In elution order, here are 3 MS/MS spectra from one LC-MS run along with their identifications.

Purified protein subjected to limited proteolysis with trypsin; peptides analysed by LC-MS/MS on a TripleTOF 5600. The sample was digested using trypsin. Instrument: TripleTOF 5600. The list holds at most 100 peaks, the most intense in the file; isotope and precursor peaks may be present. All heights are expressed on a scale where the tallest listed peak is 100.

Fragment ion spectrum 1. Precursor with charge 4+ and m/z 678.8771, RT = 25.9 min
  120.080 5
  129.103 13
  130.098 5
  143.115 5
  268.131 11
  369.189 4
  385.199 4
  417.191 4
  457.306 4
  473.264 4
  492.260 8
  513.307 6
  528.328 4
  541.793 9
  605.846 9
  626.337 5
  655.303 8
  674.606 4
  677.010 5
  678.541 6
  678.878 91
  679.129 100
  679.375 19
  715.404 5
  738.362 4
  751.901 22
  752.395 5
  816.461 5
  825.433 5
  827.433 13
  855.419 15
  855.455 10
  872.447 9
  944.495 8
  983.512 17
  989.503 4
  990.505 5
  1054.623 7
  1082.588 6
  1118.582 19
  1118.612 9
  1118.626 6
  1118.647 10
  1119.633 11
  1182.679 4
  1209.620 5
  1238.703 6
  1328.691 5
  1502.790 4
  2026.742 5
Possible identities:
* NPRTGETVKVKPTSVPAFRPGAQFK - 90%
Interpreted peaks: 120.080 is immonium F | 492.260 is b9++ | 541.793 is b10++ | 605.846 is b11++ | 655.303 is b6+ | 674.606 is p-NH3++++ | 751.901 is y14++ | 855.419 is b8+ | 983.512 is b9+ | 1082.588 is b10+ | 1118.582 is y10+ | 1502.790 is y14+

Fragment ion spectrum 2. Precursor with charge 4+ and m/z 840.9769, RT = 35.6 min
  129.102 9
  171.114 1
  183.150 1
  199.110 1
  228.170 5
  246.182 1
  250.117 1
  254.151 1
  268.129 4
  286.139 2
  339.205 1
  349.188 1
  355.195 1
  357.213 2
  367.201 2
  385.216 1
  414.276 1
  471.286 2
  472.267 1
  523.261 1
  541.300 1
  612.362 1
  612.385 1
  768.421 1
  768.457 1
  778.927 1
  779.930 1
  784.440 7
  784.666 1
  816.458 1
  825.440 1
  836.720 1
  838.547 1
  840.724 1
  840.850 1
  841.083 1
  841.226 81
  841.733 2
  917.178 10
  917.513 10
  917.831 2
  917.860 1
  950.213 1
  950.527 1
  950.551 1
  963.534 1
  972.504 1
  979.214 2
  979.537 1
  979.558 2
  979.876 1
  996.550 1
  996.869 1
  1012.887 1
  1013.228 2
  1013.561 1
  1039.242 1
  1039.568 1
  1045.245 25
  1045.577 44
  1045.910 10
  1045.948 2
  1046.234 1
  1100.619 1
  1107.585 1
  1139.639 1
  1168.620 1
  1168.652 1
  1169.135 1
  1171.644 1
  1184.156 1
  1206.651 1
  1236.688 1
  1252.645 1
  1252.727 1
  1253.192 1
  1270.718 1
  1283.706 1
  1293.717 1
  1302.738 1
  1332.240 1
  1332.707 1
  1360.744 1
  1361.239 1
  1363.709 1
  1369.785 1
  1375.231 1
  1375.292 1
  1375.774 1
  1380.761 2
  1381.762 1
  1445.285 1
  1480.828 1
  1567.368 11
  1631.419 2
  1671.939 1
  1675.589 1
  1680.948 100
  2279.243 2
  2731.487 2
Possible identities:
* VKPTSVPAFRPGAQFKAVVSGAQRLPAEGPAVK - 90%
Interpreted peaks: 129.102 is y1-H2O+ | 228.170 is b2+ | 246.182 is y2+ | 268.129 is int. PTS-H2O | 286.139 is int. PTS | 355.195 is int. SVPA | 357.213 is int. AVVS | 414.276 is y4+ | 471.286 is y5+ | 472.267 is int. PAFR | 612.362 is b6+ | 768.421 is y8+ | 816.458 is y17-H2O++ | 836.720 is p-NH3++++ | 917.178 is y27+++ | 917.513 is y27+++ isotope | 950.213 is y28+++ | 950.551 is y28+++ isotope | 979.214 is y29+++ | 1012.887 is y30+++ | 1013.228 is y30+++ isotope | 1013.561 is y30+++ 2nd isotope | 1039.242 is b31+++ | 1039.568 is b31+++ isotope | 1045.245 is y31+++ | 1045.577 is y31+++ isotope | 1045.910 is y31+++ 2nd isotope | 1139.639 is y23++ | 1236.688 is y12+ | 1293.717 is y13+ | 1363.709 is y14-NH3+ | 1380.761 is y14+ | 1381.762 is y14+ isotope | 1567.368 is y31++ | 1631.419 is y32++ | 1680.948 is p++ | 2731.487 is y27-H2O+

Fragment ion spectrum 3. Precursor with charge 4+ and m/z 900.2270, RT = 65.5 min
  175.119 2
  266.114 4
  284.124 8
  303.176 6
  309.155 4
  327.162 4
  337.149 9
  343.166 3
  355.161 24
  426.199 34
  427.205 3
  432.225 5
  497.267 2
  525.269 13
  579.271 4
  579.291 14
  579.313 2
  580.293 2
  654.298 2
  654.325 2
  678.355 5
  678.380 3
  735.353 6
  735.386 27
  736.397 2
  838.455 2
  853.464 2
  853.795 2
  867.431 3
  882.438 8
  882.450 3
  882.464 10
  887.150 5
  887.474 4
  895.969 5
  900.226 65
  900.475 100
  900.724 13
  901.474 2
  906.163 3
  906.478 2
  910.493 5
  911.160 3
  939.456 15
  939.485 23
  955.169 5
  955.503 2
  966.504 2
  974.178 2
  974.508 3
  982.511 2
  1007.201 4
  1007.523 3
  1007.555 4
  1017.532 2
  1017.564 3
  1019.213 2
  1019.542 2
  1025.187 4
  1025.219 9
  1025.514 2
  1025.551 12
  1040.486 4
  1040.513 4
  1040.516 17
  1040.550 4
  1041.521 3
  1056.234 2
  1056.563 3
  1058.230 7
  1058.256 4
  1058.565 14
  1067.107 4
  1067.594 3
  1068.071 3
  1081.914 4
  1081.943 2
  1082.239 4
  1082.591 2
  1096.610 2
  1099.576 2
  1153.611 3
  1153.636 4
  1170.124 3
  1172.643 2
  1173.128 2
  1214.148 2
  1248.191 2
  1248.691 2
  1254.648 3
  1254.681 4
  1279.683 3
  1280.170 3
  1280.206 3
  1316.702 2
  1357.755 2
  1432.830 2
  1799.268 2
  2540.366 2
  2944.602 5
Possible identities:
* [-17.0265]-QATAAVENVVDTIVRAVHKGDSVTITGFGVFEQR - 99%
Interpreted peaks: 175.119 is y1+ | 266.114 is b3-H2O+ | 284.124 is b3+ | 303.176 is y2+ | 337.149 is b4-H2O+ | 355.161 is b4+ | 426.199 is b5+ | 427.205 is b5+ isotope | 432.225 is y3+ | 525.269 is b6+ | 579.291 is y4+ | 580.293 is y4+ isotope | 654.298 is b7+ | 678.355 is y5+ | 735.386 is y6+ | 853.464 is b25+++ | 853.795 is b25+++ isotope | 867.431 is b9+ | 882.450 is y7+ | 887.150 is b26+++ | 895.969 is p-NH3++++ | 900.226 is p++++ | 900.475 is p++++ isotope | 900.724 is p++++ 2nd isotope | 906.163 is b27+++ | 911.160 is y25+++ | 939.456 is y8+ | 939.485 is y17++ | 955.169 is b28+++ | 955.503 is b28+++ isotope | 966.504 is b10+ | 974.178 is b29+++ | 974.508 is b29+++ isotope | 1007.201 is b30+++ | 1025.219 is y28+++ | 1025.551 is y28+++ isotope | 1040.516 is y9+ | 1041.521 is y9+ isotope | 1056.234 is b31+++ | 1056.563 is b31+++ isotope | 1058.230 is y29+++ | 1058.565 is y29+++ isotope | 1081.914 is y30+++ | 1082.239 is y30+++ isotope | 1153.611 is y10+ | 1172.643 is b23++ | 1214.148 is b24-H2O++ | 1254.648 is y11+ | 1279.683 is b25++ | 1316.702 is y24++ | 2540.366 is b25-H2O+ | 2944.602 is y27+